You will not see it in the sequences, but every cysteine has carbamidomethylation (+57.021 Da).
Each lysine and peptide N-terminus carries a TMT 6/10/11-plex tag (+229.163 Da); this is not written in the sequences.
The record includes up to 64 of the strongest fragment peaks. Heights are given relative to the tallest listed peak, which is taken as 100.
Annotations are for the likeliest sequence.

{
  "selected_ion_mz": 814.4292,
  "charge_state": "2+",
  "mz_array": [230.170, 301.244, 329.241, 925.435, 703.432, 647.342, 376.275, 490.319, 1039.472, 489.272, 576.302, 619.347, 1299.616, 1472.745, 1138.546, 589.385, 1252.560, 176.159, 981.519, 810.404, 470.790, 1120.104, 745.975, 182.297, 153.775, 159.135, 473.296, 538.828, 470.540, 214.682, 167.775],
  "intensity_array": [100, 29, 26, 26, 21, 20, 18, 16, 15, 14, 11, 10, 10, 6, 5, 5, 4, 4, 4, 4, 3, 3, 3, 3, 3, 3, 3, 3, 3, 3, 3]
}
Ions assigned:
ion	m/z
y1	376.275
y2	490.319
y3	589.385
y4	703.432
y6	981.519
y9	1299.616
b1	329.241
b2	489.272
b3	576.302
b4	647.342
b5	810.404
b6	925.435
b7	1039.472
b8	1138.546
b9	1252.560
y2-NH3	473.296
a1	301.244
a4	619.347
tag ion	230.170
Assignment: VCSAYDNVNK
Reliability: 99%
PTMs: only the fixed ones
Formula: C64[13C]8H116N16[15N]2O22S
Monoisotopic mass: 1626.8441 Da
Precursor error: -0.2 ppm
Backbone bonds with an ion: 9 of 9
Source protein: Mitogen-activated protein kinase 1 (MAPK1, P28482)
Protein positions: 39-48
Species: Homo sapiens
Order taken from the database: none

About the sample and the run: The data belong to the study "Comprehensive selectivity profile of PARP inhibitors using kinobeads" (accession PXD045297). The biological material was derived from Homo sapiens. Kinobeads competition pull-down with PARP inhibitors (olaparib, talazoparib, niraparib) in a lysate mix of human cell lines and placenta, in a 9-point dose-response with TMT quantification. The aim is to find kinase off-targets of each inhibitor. Sample details: material: lysate mix of HEK293, K-562, HepG2 cells and placenta; method: kinobeads pull-down, TMT labelled. The peptides result from digestion with trypsin.